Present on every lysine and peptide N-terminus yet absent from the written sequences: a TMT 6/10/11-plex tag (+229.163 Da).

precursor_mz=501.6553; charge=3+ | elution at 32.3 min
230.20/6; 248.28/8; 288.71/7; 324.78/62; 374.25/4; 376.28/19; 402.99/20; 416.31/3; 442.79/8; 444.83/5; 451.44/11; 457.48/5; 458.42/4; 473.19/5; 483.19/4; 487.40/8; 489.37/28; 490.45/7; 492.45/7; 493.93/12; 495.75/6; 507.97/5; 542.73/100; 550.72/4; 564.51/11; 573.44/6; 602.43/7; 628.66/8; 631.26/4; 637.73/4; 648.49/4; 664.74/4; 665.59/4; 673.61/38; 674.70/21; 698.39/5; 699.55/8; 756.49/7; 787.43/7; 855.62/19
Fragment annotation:
y1 +K	376.28
y2 +L	489.37
y3 +I	602.43
y4 +P	699.55
y5 +G	756.49
y6 +V	855.62
b3 +RFD	648.49
b3 2+	324.78
b4 2+ +V	374.25
b5 2+ +G	402.99
b6 2+ +P	451.44
b7 2+ +I	507.97
b8 2+ +L	564.51
b5-NH3	787.43
y2 iso1	490.45
Putative IDs:
1) RFDVGPILK (confidence 99%)
Mods: only the fixed ones
Calculated monoisotopic mass: 1501.9386 Da
Error: +3.6 ppm
Explained intensity: 44%
Backbone bonds with an ion: 6 of 8
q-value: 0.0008
Protein match: Methionyl-tRNA formyltransferase, mitochondrial (MTFMT, Q96DP5)
Observed mass: 1501.944 Da
Residues the ladder does not order: R1-D3

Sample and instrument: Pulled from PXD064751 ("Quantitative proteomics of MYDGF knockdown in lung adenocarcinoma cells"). In terms of species, the sample is from Homo sapiens. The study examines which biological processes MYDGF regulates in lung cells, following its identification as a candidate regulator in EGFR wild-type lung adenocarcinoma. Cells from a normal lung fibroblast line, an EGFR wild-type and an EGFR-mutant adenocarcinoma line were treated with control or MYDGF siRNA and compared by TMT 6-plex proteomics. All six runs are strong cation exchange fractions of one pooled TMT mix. Digestion protease: trypsin. Recorded with CID fragmentation (instrument: Orbitrap Fusion Lumos). Expect fragment mass errors of up to 0.5 m/z.